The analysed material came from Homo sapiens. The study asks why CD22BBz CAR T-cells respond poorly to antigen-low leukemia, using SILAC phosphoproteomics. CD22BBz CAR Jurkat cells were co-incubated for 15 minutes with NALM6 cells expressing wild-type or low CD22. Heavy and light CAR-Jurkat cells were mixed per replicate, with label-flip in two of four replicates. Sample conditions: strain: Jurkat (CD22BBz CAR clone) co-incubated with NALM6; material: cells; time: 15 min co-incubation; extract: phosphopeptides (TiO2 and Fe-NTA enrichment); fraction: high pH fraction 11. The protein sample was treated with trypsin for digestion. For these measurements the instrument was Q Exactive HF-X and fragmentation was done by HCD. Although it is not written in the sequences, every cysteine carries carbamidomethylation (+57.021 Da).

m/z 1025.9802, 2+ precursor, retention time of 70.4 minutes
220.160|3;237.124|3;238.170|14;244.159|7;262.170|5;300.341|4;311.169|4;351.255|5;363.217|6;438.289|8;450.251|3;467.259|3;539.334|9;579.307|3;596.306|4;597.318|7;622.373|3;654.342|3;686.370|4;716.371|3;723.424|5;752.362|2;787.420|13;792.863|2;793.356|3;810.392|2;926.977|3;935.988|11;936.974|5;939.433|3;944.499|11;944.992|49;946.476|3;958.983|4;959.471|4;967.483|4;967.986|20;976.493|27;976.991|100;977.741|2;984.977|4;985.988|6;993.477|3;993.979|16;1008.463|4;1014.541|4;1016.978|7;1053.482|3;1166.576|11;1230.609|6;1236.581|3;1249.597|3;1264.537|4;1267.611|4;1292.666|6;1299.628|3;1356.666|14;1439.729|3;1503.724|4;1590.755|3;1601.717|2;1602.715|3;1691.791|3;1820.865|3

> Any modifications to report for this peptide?
Yes. On the peptide: a SILAC label on K1, phosphorylation on S7, oxidation on M13 and a SILAC label on K18.

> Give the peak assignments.
220.160 is y2-H2O; 238.170 is y2; 244.159 is b2-H2O; 262.170 is b2; 351.255 is y3; 363.217 is b3; 438.289 is y4; 450.251 is b4; 539.334 is y5; 579.307 is b5-H2O; 597.318 is b5; 622.373 is y6-CH4SO; 654.342 is b6; 686.370 is y6; 723.424 is y7-CH4SO; 752.362 is y14-H3PO4^2; 787.420 is y7; 810.392 is b8-H3PO4; 939.433 is b9-H3PO4; 976.991 is prec-H3PO4^2; 993.979 is prec-CH4SO^2; 1014.541 is y9; 1016.978 is prec-H2O^2; 1053.482 is b10-H3PO4; 1166.576 is b11-H3PO4; 1230.609 is y11; 1264.537 is b11; 1267.611 is b12-H3PO4; 1299.628 is y12-H3PO4; 1356.666 is y13-H3PO4; 1503.724 is y14-H3PO4; 1590.755 is y15-H3PO4; 1601.717 is y14; 1602.715 is b15-H3PO4; 1691.791 is y16-H3PO4; 1820.865 is y17-H3PO4

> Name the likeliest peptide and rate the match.
K[Label:2H(4)]ETSFGS[Phospho]SENITM[Oxidation]TSLSK[Label:2H(4)]
Confidence: probable, 85%
Also possible: K[Label:2H(4)]ETSFGSS[Phospho]ENITM[Oxidation]TSLSK[Label:2H(4)] (unlikely, 10%)

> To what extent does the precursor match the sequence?
m/z calculated: 1025.9781. Resulting error: +2.0 ppm.

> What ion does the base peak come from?
The ion prec-H3PO4^2 accounts for m/z 976.991: the whole peptide after loss of phosphoric acid.

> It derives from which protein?
Synergin gamma (SYNRG, Q9UMZ2), residues 929 to 946.

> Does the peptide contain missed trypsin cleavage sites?
Count: 0.